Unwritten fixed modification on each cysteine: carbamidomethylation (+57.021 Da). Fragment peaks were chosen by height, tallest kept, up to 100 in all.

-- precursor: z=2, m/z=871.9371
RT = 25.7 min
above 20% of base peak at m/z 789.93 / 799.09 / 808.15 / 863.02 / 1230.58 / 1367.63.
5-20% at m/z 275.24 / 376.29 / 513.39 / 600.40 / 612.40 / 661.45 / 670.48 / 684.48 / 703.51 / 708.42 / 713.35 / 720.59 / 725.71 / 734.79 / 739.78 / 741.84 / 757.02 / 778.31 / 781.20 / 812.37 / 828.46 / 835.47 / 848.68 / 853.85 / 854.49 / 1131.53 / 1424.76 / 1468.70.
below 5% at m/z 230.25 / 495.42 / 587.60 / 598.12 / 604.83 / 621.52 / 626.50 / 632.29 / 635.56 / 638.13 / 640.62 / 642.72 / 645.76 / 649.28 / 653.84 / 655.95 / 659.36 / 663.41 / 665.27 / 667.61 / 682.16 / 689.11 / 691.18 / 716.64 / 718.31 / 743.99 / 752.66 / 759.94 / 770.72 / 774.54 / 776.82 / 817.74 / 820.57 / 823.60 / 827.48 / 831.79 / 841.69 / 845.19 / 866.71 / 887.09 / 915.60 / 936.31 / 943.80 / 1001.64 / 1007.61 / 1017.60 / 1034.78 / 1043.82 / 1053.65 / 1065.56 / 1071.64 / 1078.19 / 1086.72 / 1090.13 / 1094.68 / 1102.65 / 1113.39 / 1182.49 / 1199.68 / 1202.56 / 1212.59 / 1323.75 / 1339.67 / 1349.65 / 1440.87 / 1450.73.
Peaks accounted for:
- 275.24: y2 +KK
- 376.29: y3 +T
- 513.39: y4 +H
- 612.40: y5 +V
- 1071.64: y9
- 1199.68: y10 +Q
- 713.35: y12++ +PE
- 757.02: y13++ +S
- 1131.53: b10
- 1230.58: b11 +V
- 1367.63: b12 +H
- 684.48: b12++
- 1468.70: b13 +T
- 734.79: b13++
- 799.09: b14++ +K
- 495.42: y4-H2O
- 1053.65: y9-H2O
- 1212.59: b11-H2O
- 1349.65: b12-H2O
- 1450.73: b13-H2O
- 789.93: b14-H2O++
- 1202.56: a11
- 1339.67: a12
- 863.02: prec-H2O++
ID: ETSPEQRSSEVHTKK
Assignment confidence: firm
Other possibilities: -
Chemical formula: C71H119N23O28
Theoretical neutral mass: 1741.8595 Da
Intensity explained: 52%
Backbone bonds with an ion: 9 of 14
Taxon: Pogona vitticeps

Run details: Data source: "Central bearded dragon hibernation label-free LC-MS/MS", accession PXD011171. This sample is of Pogona vitticeps origin. The protein sample was treated with trypsin for digestion. Acquisition was done on Orbitrap Fusion Lumos. Low-resolution MS/MS; allow 0.5 m/z on fragment masses.